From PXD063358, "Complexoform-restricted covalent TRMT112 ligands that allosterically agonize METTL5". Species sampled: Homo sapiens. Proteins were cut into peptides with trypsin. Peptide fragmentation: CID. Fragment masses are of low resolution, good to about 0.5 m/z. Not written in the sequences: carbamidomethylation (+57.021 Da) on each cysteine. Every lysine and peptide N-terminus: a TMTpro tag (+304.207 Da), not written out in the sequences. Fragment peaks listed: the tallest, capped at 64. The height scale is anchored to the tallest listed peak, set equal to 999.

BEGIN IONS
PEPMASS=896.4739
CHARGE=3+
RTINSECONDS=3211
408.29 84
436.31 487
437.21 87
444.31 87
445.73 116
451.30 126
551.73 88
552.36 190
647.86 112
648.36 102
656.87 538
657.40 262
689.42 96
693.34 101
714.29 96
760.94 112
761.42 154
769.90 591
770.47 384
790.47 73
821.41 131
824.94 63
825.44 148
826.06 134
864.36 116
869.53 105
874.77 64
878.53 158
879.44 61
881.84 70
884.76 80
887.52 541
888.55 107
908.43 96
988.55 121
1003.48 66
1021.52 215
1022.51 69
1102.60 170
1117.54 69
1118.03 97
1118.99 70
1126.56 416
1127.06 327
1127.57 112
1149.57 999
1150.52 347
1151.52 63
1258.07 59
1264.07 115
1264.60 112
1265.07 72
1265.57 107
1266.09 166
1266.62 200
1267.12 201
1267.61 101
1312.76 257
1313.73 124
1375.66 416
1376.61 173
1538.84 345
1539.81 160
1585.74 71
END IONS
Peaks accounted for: 451.30 (y1 +K), 552.36 (y2 +T), 689.42 (y3 +H), 790.47 (y4 +T), 887.52 (y5 +P), 444.31 (y5^2), 988.55 (y6 +T), 1102.60 (y7 +N), 551.73 (y7^2), 1312.76 (y9 +PI), 656.87 (y9^2), 1538.84 (y11 +PE), 769.90 (y11^2), 1126.56 (y17^2), 436.31 (b1 +M), 693.34 (b3 +PC), 821.41 (b4 +Q), 908.43 (b5 +S), 1021.52 (b6 +L), 1149.57 (b7 +Q), 1375.66 (b9 +PE), 1585.74 (b11 +PI), 869.53 (y5-H2O), 647.86 (y9-H2O^2), 760.94 (y11-H2O^2), 824.94 (y12-H2O^2), 1117.54 (y17-H2O^2), 1003.48 (b6-H2O), 408.29 (a1), 437.21 (b1 isotope), 888.55 (y5 isotope), 1022.51 (b6 isotope), 1150.52 (b7 isotope), 1313.73 (y9 isotope), 1376.61 (b9 isotope), 1539.81 (y11 isotope)
ID: MPCQSLQPEPINTPTHTK
Confidence in the match: 0.99
Competing matches: -
Mods: only the fixed ones
Molecular formula: C104[13C]14H193N27[15N]4O35S2
Matched intensity: 68%
Bonds covered: 14 of 17
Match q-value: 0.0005
Organism: Homo sapiens
Residues the ladder does not order: P2-C3, P8-E9, P10-I11